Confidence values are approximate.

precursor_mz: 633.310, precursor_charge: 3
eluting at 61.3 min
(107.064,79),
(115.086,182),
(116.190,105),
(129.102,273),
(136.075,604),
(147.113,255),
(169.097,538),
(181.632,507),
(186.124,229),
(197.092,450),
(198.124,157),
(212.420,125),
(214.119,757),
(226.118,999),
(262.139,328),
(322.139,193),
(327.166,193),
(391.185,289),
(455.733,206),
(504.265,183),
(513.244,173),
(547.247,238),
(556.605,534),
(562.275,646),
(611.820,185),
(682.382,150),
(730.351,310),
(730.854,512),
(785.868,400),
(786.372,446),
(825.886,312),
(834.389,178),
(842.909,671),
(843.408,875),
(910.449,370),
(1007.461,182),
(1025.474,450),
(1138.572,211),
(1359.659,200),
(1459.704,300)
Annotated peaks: internal PQ = 226.118 | y14 2+ M+1 = 843.408 | b2 = 214.119 | y14 2+ = 842.909 | y14 3+ = 562.275 | immonium Y = 136.075 | y12 2+ M+1 = 730.854 | y8 = 1025.474 | b2-NH3 = 197.092 | y13-NH3 2+ M+1 = 786.372 | y13-NH3 2+ = 785.868 | y7 = 910.449 | y2 = 262.139 | y12 2+ = 730.351 | y12 = 1459.704 | y3 = 391.185 | y1-H2O = 129.102 | y1 = 147.113 | a2 = 186.124 | y9 = 1138.572 | y7 2+ = 455.733 | internal TGY = 322.139 | internal PQT = 327.166 | y4 = 504.265 | y8-H2O = 1007.461 | y14-NH3 2+ = 834.389 | y8 2+ = 513.244 | internal PQ-CO = 198.124
Suggested sequence: VNPQTGYIDYDKLEDK
ID confidence: 0.99
Runners-up: none found
PTMs: none | Molecular formula: C84H128N20O30 | Calculated mass: 1896.9105 Da | Share of listed intensity explained: 77% | Bonds covered: 9 of 15 | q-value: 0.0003

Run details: This sample is of Arabidopsis thaliana origin. The sample: genotype: DCS2 overexpression (YFP tag); treatment: immunoprecipitation bait DCS2 (YFP tag). Digestion was done with trypsin. The peptide ions were fragmented by HCD; the mass spectrometer was Orbitrap Fusion.